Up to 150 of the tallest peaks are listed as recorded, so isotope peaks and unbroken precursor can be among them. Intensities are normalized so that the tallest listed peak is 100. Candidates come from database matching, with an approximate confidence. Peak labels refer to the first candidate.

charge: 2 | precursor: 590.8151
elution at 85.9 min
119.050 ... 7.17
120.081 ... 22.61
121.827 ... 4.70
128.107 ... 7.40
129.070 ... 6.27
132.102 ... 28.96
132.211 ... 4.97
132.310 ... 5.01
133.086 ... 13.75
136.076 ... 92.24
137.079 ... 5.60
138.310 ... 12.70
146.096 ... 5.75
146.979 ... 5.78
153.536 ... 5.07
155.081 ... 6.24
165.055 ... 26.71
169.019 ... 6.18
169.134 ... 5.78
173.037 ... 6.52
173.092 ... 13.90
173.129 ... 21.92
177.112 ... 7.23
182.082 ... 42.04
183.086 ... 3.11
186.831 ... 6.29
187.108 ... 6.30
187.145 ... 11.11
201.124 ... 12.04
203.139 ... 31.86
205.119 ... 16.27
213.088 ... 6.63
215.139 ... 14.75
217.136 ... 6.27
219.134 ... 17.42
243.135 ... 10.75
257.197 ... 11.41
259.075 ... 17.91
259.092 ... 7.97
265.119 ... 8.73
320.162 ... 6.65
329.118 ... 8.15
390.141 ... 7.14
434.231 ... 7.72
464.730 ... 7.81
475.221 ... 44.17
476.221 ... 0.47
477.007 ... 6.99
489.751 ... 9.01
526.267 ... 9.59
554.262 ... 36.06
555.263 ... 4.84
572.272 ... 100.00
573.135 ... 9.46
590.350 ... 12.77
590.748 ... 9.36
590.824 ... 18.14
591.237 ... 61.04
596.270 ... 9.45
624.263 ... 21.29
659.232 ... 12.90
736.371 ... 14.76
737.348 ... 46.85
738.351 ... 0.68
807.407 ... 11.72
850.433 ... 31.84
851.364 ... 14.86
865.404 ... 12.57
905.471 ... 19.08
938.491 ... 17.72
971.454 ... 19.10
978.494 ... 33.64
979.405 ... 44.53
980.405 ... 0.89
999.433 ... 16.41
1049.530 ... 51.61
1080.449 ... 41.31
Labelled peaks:
  132.102 y1
  203.139 y2
  938.491 y8
  243.135 b2
  624.263 b5
  737.348 b6
  850.433 b7
  978.494 b8
  489.751 b8^2+
  1049.530 b9
  215.139 a2
  596.270 a5
  738.351 b6 isotope
Sequence: LEDEHLLQAI
Conf.: 99%
Alternatives: nothing close
Modified residues: none
Calculated monoisotopic mass: 1179.6136 Da
Precursor error: +1.8 ppm
Intensity explained: 23%
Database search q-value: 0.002
Source protein: Phosphatidylinositol-3,5-bisphosphate 3-phosphatase MTMR6 (MTMR6, Q9Y217)
Protein positions: 215-224
Organism: Homo sapiens

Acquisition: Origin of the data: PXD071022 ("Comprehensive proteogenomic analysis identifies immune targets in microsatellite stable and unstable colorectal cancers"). Derived from Homo sapiens. The sample: material: primary tumor tissue (large intestine); clinical group: mucinous adenocarcinoma; extract: HLA class I peptides (W6/32 immunoprecipitation). Measurement was carried out with no protease digestion. The measurements were made on Orbitrap Ascend.